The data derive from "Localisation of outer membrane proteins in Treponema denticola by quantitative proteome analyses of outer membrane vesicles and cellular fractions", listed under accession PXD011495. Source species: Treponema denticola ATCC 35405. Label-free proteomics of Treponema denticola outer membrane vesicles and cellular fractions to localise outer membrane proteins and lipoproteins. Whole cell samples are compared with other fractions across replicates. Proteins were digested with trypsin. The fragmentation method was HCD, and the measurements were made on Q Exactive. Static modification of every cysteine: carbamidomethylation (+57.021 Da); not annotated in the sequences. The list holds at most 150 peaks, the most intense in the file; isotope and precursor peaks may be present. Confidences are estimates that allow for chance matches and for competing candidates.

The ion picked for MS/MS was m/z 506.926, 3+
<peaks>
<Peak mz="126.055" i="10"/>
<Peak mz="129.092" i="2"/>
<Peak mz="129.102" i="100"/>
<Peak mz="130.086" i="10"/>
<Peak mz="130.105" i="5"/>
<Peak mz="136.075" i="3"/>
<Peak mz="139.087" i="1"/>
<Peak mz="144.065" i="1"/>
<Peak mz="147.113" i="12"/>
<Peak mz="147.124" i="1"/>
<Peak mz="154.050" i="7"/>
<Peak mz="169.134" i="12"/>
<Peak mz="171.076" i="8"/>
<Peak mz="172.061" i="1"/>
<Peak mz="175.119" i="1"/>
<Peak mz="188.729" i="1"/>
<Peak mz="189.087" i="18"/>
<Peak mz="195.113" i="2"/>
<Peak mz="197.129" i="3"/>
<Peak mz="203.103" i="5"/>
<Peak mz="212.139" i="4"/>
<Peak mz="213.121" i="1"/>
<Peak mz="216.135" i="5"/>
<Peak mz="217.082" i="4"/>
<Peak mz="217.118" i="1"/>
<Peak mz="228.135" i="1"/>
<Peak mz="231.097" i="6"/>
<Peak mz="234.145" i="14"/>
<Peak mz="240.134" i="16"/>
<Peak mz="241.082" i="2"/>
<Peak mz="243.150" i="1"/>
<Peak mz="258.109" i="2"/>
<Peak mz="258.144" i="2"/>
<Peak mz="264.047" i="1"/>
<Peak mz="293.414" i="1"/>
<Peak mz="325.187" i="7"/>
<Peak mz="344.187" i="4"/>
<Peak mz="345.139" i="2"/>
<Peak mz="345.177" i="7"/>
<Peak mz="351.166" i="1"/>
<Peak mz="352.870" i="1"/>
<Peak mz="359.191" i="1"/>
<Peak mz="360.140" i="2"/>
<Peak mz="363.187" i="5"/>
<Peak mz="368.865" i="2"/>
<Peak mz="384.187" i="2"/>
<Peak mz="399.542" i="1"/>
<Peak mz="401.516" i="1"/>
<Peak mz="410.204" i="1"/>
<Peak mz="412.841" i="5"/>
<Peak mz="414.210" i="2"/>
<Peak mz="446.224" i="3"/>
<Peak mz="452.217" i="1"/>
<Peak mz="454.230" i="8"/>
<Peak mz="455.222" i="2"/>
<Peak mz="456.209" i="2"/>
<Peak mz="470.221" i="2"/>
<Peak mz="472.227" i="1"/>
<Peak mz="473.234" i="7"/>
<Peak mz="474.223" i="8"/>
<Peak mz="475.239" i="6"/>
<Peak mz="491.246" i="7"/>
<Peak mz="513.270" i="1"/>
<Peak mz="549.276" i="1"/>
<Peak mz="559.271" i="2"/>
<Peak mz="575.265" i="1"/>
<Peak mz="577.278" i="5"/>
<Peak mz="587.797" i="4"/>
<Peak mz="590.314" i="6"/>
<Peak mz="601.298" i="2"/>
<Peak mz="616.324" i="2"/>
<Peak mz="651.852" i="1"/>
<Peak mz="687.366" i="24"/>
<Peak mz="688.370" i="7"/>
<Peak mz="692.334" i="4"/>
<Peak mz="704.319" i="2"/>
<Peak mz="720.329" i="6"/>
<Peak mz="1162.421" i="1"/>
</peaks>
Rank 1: SEKTEEKPVQESK, 99%
Mods: none
Molecular formula: C63H107N17O26
Matched intensity: 64%
Backbone bonds with an ion: 10 of 12
Protein: Chemotaxis protein CheA (cheA, F7IW68)
Observed mass: 1517.756 Da
Order taken from the database: S1-E2, E6-K7
Annotated peaks:
129.102 → y1-H2O
130.086 → y1-NH3
130.105 → y1-H2O isotope
147.113 → y1
189.087 → a2
216.135 → y2-H2O
217.082 → b2
217.118 → y2-NH3
234.145 → y2
325.187 → internal PVQ
344.187 → y6++
345.139 → internal QES
345.177 → b3
359.191 → internal EKT
360.140 → internal TEE
363.187 → y3
446.224 → b4
454.230 → internal PVQE
473.234 → y4-H2O
474.223 → y4-NH3
491.246 → y4
575.265 → b5
587.797 → y10++
590.314 → y5
651.852 → y11++
687.366 → y6
688.370 → y6 isotope